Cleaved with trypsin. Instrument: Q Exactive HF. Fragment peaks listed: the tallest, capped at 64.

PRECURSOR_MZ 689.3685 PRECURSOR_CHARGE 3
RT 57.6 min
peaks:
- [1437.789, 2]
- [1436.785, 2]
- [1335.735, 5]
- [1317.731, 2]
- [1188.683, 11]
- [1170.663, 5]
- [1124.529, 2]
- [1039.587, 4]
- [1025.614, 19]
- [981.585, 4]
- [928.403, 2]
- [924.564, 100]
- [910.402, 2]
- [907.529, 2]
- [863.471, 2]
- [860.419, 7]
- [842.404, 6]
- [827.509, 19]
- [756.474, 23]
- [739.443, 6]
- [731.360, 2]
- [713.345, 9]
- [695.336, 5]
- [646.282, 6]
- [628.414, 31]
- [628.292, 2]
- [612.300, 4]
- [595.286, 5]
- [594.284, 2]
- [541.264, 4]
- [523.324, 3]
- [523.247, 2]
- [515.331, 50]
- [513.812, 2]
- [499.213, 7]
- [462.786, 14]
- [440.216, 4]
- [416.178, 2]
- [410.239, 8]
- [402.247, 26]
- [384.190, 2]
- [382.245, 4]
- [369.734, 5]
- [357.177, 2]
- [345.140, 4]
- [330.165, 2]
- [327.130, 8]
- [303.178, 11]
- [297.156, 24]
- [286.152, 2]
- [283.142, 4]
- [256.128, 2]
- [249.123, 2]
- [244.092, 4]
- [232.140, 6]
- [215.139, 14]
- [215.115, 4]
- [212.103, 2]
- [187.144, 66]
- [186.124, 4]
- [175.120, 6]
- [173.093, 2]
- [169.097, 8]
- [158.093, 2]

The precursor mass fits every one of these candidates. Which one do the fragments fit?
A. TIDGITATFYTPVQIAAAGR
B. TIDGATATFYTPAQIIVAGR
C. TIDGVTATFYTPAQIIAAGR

Answer B: TIDGATATFYTPAQIIVAGR.

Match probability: 0.99
Peak annotations: {"y1-17": 158.093, "internal PA": 169.097, "internal AT": 173.093, "y1": 175.120, "a2": 187.144, "y2-17": 215.115, "b2": 215.139, "y2": 232.140, "internal DGA": 244.092, "internal TF": 249.123, "y3-17": 286.152, "internal PAQ": 297.156, "y3": 303.178, "b3": 330.165, "internal DGAT": 345.140, "internal IDGA": 357.177, "y4": 402.247, "internal PAQI": 410.239, "b5-18": 440.216, "y9^2+": 462.786, "y5": 515.331, "internal PAQII": 523.324, "b6-18": 541.264, "b7-18": 612.300, "y6": 628.414, "b8-18": 713.345, "b8": 731.360, "y7-17": 739.443, "y7": 756.474, "y8": 827.509, "b9-18": 860.419, "y9-17": 907.529, "y9": 924.564, "y10": 1025.614, "b11-18": 1124.529, "y11-18": 1170.663, "y11": 1188.683, "y12-18": 1317.731, "y12": 1335.735, "y13": 1436.785, "y13 13C": 1437.789}